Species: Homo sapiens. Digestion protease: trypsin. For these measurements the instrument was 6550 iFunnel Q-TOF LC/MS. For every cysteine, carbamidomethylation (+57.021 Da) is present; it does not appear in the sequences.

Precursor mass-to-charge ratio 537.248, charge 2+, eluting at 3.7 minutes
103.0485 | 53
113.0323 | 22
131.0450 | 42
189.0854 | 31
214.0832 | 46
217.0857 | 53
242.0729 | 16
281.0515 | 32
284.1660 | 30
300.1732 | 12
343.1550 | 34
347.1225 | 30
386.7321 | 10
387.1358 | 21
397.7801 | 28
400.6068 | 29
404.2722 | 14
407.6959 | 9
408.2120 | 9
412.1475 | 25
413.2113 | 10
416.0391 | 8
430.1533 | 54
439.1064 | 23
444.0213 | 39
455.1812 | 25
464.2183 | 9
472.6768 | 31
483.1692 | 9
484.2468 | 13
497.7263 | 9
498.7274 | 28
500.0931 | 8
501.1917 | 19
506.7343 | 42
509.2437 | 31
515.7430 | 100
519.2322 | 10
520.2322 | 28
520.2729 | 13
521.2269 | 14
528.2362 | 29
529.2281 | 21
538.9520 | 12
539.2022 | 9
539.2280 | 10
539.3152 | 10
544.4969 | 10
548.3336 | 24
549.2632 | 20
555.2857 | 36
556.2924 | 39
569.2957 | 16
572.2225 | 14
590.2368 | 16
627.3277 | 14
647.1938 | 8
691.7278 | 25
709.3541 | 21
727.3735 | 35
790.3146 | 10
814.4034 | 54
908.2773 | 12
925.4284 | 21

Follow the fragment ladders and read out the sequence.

Precursor record: m/z 537.248 | charge 2+ | neutral mass 1072.481 Da.

y ladder, read from the C-terminal end, beginning with water plus a proton (19.018):
y2 284.1660: +265.1482 = a gap that fits H + K (order open)
y3 413.2113: +129.0453 = E
y4 484.2468: +71.0355 = A
y5 555.2857: +71.0389 = A
y7 727.3735: +172.0878 = a gap that fits A + T (order open)
y8 814.4034: +87.0299 = S
Remaining mass between the last y ion and MH+: 259.09 = a gap that fits C(+57.02) + V, or M + Q (order open)

Take a proton (1.007) as the start and read the b series from the N-terminus:
b1 131.0450: +130.0377 = S with the terminal +43.01
b3 347.1225: +216.0775 = a gap that fits D + T, or E + S (order open)
b 590.2368: +243.1143 = a gap that fits D + K, or G + W, or R + S (order open)
b 790.3146: +200.0778 = a gap that fits A + E (order open)
MH+ less water exceeds the last b ion by 265.16, corresponding to a gap that fits H + K (order open)

From b 131.0450, y 814.4034 and the neutral mass: 129.05 = E

That gives (carb)-SES<gap 172.0878>AAE<gap 265.1482>; these steps do not settle the rest.

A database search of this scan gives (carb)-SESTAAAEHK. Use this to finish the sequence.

Gap 172.0878 -> TA (172.085)
Gap 265.1482 -> HK (265.154)
The whole peptide comes to 1072.479 Da, against 1072.481 measured.

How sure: 0.90
Interpreted peaks:
103.0485: a1
131.0450: b1
242.0729: b2-H2O
284.1660: y2
347.1225: b3
413.2113: y3
430.1533: b4-H2O
455.1812: b9-H2O²⁺
484.2468: y4
501.1917: b5-H2O
528.2362: p-H2O²⁺
555.2857: y5
572.2225: b6-H2O
590.2368: b6
709.3541: y7-H2O
727.3735: y7
790.3146: b8
814.4034: y8
925.4284: y9-H2O